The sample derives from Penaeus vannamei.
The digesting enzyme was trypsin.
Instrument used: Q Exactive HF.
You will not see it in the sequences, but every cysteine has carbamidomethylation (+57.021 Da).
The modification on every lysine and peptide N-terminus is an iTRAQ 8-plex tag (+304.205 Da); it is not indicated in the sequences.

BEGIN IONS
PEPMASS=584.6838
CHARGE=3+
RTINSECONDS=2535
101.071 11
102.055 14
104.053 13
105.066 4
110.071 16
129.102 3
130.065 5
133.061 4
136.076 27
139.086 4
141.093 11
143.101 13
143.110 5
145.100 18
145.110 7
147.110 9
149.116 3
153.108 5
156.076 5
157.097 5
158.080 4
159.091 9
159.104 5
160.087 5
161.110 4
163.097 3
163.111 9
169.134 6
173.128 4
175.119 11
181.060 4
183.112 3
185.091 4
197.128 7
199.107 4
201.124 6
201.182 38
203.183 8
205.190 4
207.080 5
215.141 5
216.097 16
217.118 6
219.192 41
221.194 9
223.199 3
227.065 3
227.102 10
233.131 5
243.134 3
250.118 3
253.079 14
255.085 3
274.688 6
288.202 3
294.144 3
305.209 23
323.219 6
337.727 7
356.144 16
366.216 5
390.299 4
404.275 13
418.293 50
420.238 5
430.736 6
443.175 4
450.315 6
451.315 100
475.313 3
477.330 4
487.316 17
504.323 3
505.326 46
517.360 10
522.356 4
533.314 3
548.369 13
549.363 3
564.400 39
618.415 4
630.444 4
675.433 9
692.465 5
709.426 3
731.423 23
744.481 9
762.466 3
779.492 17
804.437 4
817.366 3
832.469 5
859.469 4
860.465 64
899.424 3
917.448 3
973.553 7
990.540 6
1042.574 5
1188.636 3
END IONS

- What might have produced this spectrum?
  LSPEEISQLK
How sure: high

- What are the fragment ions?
  Q immonium 101.071 | E immonium 102.055 | internal-PEE 356.144 | a1 390.299 | b1 418.293 | internal-SPEE 443.175 | y1 451.315 | a2 477.330 | b2-18 487.316 | b2 505.326 | y2 564.400 | y3-17 675.433 | y3 692.465 | b4 731.423 | y4-17 762.466 | y4 779.492 | a5 832.469 | b5 860.465 | b6 973.553 | b7-18 1042.574 | b8 1188.636

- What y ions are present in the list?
  y1, y2, y3 and y4.

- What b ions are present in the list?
  b1, b2, b4, b5, b6 and b8.

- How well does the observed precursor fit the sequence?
  The calculated m/z is 584.6836, so the error is +0.3 ppm.

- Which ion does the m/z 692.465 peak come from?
  The ion observed at m/z 692.465 is y3. It represents the last 3 residues (QLK), charge 1+.